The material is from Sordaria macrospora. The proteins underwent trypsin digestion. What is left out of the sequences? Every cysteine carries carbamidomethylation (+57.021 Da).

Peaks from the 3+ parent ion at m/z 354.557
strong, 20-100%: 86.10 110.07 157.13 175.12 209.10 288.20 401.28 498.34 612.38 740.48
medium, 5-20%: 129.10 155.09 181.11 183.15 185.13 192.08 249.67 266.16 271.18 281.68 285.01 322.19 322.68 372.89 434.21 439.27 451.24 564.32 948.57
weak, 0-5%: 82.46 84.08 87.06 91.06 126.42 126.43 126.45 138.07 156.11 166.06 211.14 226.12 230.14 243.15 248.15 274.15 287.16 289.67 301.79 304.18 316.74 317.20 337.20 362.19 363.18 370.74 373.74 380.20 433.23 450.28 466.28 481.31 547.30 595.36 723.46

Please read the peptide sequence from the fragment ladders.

The precursor at m/z 354.557, charge 3+, has a neutral mass of 1060.649 Da.

y series read C-terminus first; origin at water plus a proton (19.018):
y1 175.12: +156.10 = R
y2 288.20: +113.08 = L/I
y3 401.28: +113.08 = L/I
y4 498.34: +97.06 = P
y5 612.38: +114.04 = N
y6 740.48: +128.10 = K
y8 948.57: +208.09 = perhaps A + H (order unknown)
End of the y ladder to MH+: 113.09 = L/I

b-ion ladder, read starting at the N-terminus, from a single proton (1.007):
b2 185.13: +184.12 = perhaps A + L/I (order unknown)
b3 322.19: +137.06 = H
b4 450.28: +128.09 = K
b5 564.32: +114.04 = N

From b 185.13, y 948.57 and the neutral mass: 71.04 = A

The match is LAHKNPLIR (calculated mass 1060.651 Da). The masses do not tell L from I, so that choice is not read from the ladders.

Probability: 99%
Fragment matches:
- 84.08: imm(K-NH3)
- 86.10: imm(L/I)
- 87.06: imm(N)
- 110.07: imm(H)
- 157.13: a2
- 175.12: y1
- 181.11: int. AH-CO
- 183.15: int. PL-CO
- 185.13: b2
- 209.10: int. AH
- 211.14: int. PL
- 243.15: int. KN
- 249.67: y4++
- 266.16: int. HK
- 271.18: y2-NH3
- 274.15: b5-NH3++
- 288.20: y2
- 304.18: b3-H2O
- 322.19: b3
- 322.68: b6-NH3++
- 337.20: int. AHK
- 370.74: y6++
- 380.20: int. HKN
- 401.28: y3
- 439.27: y7++
- 450.28: b4
- 451.24: int. AHKN
- 466.28: y8-NH3++
- 481.31: y4-NH3
- 498.34: y4
- 547.30: b5-NH3
- 564.32: b5
- 595.36: y5-NH3
- 612.38: y5
- 740.48: y6
- 948.57: y8